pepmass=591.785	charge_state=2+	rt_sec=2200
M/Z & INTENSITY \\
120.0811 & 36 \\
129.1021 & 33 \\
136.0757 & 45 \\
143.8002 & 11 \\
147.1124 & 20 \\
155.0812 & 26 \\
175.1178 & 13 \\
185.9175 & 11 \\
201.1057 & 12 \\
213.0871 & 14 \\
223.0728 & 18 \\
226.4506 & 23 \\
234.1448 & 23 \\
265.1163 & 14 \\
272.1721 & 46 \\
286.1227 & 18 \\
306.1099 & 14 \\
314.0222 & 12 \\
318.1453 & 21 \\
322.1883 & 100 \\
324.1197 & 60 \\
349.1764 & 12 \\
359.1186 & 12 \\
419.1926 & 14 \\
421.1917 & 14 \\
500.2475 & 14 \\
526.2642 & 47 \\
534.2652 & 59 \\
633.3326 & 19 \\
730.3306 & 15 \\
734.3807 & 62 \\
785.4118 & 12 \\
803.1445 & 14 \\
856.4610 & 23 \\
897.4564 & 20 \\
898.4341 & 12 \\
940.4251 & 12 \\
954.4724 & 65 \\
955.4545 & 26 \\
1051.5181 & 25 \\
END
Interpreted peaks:
175.1178 y1 +R
322.1883 y2 +F
534.2652 y4 +PD
633.3326 y5 +V
734.3807 y6 +T
897.4564 y7 +Y
954.4724 y8 +G
1051.5181 y9 +P
526.2642 y9++
286.1227 b3 +MPG
201.1057 a2
155.0812 int(PG)
213.0871 int(PD)
265.1163 int(YT)
318.1453 int(PGY)
419.1926 int(PGYT)
120.0811 immonium F
136.0757 immonium Y
Rank 1: MPGYTVPDFR - almost certain
PTMs: none
Molecular formula: C54H79N13O15S
Monoisotopic mass: 1181.5539 Da
Backbone bonds with an ion: 8 of 9
Precursor neutral mass: 1181.555 Da

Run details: Conditions of this sample: organism: Mycobacterium smegmatis; material: cell lysate immunoprecipitate; treatment: anti-FLAG pull-down; time: 12 h growth. Proteolytic enzyme: trypsin. Fragmentation was carried out by HCD, with orbitrap as the instrument.